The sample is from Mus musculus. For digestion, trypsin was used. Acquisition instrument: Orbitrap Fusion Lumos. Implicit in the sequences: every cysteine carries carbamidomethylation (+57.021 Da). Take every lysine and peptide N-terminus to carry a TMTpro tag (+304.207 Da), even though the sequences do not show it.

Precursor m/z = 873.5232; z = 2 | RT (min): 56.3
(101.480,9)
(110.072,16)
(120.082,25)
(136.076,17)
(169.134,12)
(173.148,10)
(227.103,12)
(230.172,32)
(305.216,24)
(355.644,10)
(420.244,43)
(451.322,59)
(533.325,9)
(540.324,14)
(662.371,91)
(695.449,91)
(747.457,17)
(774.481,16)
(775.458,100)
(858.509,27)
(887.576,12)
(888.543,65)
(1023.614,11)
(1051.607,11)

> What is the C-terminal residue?
Lysine (K)

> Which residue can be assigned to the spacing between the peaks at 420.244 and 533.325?
Difference 113.081, in line with leucine or isoleucine (L/I) (residue mass 113.084).

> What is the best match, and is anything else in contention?
DLELLYPFK
Confidence in the match: 99%

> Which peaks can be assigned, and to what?
| m/z | ion |
|---|---|
| 775.46 | b4 |
| 662.37 | b3 |
| 695.45 | y3 |
| 888.54 | b5 |
| 451.32 | y1 |
| 420.24 | b1 |
| 858.51 | y4 |
| 120.08 | imm(F) |
| 305.22 | tag ion |
| 136.08 | imm(Y) |
| 747.46 | a4 |
| 1023.61 | a6 |
| 1051.61 | b6 |
| 533.33 | b2 |

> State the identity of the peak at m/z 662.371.
Identity of m/z 662.371: b3 - the first 3 residues (DLE), charge 1+.

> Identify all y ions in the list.
y1, y3 and y4.

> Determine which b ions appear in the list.
b1, b2, b3, b4, b5 and b6.

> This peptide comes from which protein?
Epoxide hydrolase 1 (Ephx1, Q9D379), residues 278 to 286.